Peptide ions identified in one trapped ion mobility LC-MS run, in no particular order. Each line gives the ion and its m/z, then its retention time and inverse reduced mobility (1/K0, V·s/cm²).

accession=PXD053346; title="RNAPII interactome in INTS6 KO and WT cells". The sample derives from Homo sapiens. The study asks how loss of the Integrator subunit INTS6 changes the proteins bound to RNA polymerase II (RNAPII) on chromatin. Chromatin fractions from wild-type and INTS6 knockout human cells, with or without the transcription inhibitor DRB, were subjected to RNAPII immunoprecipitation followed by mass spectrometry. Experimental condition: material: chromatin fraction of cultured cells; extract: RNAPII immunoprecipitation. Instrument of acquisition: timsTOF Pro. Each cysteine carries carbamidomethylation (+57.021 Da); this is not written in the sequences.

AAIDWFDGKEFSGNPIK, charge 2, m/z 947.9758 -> 1/K0 1.143, RT 32.7 min
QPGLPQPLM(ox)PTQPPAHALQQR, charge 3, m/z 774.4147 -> 1/K0 0.914, RT 23.1 min
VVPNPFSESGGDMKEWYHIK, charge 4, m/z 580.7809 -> 1/K0 0.843, RT 29.8 min
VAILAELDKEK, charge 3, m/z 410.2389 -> 1/K0 0.739, RT 24.3 min
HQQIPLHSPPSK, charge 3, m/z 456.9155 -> 1/K0 0.773, RT 9.7 min
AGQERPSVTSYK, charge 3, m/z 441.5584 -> 1/K0 0.757, RT 9.4 min
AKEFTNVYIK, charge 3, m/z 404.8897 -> 1/K0 0.753, RT 16.9 min
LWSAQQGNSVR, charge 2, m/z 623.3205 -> 1/K0 0.896, RT 14.8 min
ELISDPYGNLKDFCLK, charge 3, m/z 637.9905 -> 1/K0 0.923, RT 31.9 min
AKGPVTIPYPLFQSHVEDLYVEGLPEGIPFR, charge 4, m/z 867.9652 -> 1/K0 1.049, RT 42.3 min
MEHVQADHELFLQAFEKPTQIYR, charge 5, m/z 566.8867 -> 1/K0 0.892, RT 29.6 min
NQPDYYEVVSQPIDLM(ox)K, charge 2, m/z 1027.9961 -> 1/K0 1.136, RT 30.6 min
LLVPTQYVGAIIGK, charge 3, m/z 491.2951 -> 1/K0 0.790, RT 39.6 min
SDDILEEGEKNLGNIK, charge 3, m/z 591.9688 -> 1/K0 0.854, RT 27.3 min
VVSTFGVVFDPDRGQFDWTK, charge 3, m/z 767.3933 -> 1/K0 0.913, RT 37.4 min
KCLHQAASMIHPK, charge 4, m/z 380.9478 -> 1/K0 0.739, RT 8.2 min
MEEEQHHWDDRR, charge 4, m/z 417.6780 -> 1/K0 0.705, RT 7.5 min
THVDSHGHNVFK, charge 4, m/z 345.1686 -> 1/K0 0.698, RT 6.5 min
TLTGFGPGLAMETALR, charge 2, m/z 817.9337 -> 1/K0 1.046, RT 36.5 min
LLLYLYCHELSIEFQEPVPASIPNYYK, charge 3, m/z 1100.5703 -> 1/K0 1.117, RT 42.6 min
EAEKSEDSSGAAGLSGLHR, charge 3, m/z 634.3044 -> 1/K0 0.915, RT 11.9 min
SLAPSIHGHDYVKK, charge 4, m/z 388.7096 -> 1/K0 0.741, RT 10.7 min
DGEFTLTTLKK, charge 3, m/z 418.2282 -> 1/K0 0.712, RT 22.0 min
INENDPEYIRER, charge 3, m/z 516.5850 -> 1/K0 0.786, RT 13.4 min
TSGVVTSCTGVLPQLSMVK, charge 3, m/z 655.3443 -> 1/K0 0.913, RT 32.4 min
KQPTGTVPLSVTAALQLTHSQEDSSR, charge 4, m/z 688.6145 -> 1/K0 0.945, RT 29.5 min
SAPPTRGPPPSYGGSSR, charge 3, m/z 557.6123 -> 1/K0 0.769, RT 9.4 min
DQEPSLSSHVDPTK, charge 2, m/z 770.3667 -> 1/K0 0.971, RT 14.0 min
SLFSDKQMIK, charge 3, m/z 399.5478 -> 1/K0 0.719, RT 19.4 min
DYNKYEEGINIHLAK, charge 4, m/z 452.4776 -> 1/K0 0.770, RT 21.6 min
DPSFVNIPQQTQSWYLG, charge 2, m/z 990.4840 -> 1/K0 1.135, RT 42.3 min
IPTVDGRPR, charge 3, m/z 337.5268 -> 1/K0 0.682, RT 10.5 min
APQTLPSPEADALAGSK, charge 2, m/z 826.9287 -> 1/K0 1.055, RT 22.3 min
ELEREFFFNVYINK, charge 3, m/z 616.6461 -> 1/K0 0.835, RT 34.9 min
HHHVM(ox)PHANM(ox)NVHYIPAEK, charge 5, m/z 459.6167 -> 1/K0 0.783, RT 8.2 min
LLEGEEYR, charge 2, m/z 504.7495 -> 1/K0 0.843, RT 14.7 min
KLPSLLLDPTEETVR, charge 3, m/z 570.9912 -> 1/K0 0.830, RT 30.2 min
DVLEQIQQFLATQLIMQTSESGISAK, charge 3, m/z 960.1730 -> 1/K0 1.131, RT 43.0 min
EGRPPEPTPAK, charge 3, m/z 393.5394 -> 1/K0 0.761, RT 6.8 min
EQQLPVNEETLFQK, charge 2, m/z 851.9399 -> 1/K0 1.047, RT 28.3 min
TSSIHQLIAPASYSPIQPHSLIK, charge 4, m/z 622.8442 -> 1/K0 0.905, RT 28.2 min